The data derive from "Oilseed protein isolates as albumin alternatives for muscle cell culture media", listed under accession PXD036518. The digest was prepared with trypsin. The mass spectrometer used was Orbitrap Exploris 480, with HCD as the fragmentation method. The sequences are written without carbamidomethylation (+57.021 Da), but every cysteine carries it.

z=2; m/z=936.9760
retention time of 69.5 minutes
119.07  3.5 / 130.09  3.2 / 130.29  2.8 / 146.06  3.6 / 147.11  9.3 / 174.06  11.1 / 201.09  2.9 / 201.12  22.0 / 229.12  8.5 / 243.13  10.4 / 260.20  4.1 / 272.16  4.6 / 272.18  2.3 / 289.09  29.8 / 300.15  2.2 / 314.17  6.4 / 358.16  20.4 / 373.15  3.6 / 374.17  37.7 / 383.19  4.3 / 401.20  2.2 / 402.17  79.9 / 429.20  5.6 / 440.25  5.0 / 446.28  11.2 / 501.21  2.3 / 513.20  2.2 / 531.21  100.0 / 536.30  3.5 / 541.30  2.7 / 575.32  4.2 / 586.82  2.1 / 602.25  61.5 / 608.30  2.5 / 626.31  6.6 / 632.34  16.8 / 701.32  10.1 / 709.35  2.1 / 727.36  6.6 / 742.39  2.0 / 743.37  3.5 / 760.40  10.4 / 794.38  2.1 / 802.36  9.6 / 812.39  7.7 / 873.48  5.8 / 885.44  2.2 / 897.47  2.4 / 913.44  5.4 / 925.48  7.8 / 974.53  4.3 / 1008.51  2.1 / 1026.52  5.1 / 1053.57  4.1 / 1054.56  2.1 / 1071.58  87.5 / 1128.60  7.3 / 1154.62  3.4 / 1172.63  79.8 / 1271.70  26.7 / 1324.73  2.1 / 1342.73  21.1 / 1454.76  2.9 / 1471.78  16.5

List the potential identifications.
(ac)-MDIEAVTPTLQGEWIK
Estimated confidence: very high

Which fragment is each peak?
531.21 b(4), 1071.58 y(9), 402.17 b(3), 1172.63 y(10), 602.25 b(5), 374.17 a(3), 289.09 b(2), 1271.70 y(11), 201.12 int(VT), 1342.73 y(12), 358.16 int(DIE), 632.34 y(5), 1471.78 y(13), 446.28 y(3), 174.06 b(1), 760.40 y(6), 243.13 int(IE), 701.32 b(6), 802.36 b(7), 147.11 y(1), 229.12 int(DI), 626.31 int(PTLQGE), 314.17 int(IEA), 873.48 y(7), 429.20 int(DIEA), 440.25 int(PTLQ), 272.16 int(AVT), 974.53 y(8), 575.32 y(4), 1053.57 y(9)-H2O, 260.20 y(2), 373.15 int(GEW), 146.06 a(1), 536.30 y(9)^2+, 743.37 y(6)-NH3, 1154.62 y(10)-H2O, 130.09 y(1)-NH3, 201.09 int(EA), 1454.76 y(13)-NH3, 501.21 int(QGEW), 300.15 int(EAV), 401.20 int(EAVT), 513.20 b(4)-H2O, 586.82 y(10)^2+, 1054.56 y(9)-NH3, 1324.73 y(12)-H2O, 742.39 y(6)-H2O

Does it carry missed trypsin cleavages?
No, none.

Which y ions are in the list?
y1, y2, y3, y4, y5, y6, y7, y8, y9, y10, y11, y12 and y13.